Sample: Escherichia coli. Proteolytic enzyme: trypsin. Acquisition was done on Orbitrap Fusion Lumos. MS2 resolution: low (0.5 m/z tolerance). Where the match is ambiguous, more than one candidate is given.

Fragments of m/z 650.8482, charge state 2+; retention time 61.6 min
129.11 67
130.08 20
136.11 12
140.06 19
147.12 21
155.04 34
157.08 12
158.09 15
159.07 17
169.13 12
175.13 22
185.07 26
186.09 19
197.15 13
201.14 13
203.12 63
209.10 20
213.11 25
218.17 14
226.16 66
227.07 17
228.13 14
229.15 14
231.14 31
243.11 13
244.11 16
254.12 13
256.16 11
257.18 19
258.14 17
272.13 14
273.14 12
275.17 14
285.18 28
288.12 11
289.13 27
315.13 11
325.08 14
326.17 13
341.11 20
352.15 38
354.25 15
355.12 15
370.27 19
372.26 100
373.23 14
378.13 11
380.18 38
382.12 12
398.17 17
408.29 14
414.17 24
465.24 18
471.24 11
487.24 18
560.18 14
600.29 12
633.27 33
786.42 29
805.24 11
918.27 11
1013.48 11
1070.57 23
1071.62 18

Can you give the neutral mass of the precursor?
A neutral mass of 1299.682 Da follows from (m/z − 1.00728) × 2.

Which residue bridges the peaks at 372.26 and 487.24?
Gap of 114.98 observed, consistent with residue mass 115.03 for aspartate (D).

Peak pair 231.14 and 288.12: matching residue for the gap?
Measured gap 56.98 versus residue mass 57.02: a match to glycine (G).

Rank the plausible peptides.
TEGGAVWLDPKK, 0.99

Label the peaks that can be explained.
147.12 -> y1, 275.17 -> y2, 372.26 -> y3, 487.24 -> y4, 786.42 -> y6, 1013.48 -> y9, 1070.57 -> y10, 231.14 -> b2, 288.12 -> b3, 129.11 -> y1-H2O, 257.18 -> y2-H2O, 354.25 -> y3-H2O, 213.11 -> b2-H2O, 398.17 -> b5-H2O, 203.12 -> a2, 600.29 -> y5 or y11 2+, 159.07 -> Imm-W, 373.23 -> y3 M+1, 1071.62 -> y10 M+1

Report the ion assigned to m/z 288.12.
The annotation at m/z 288.12 is b3, which stands for the first 3 residues (TEG), charge 1+.

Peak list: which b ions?
b2 and b3.

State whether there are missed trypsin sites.
The count is 1, after K11.

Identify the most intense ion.
m/z 372.26 corresponds to y3, i.e. the last 3 residues (PKK), charge 1+.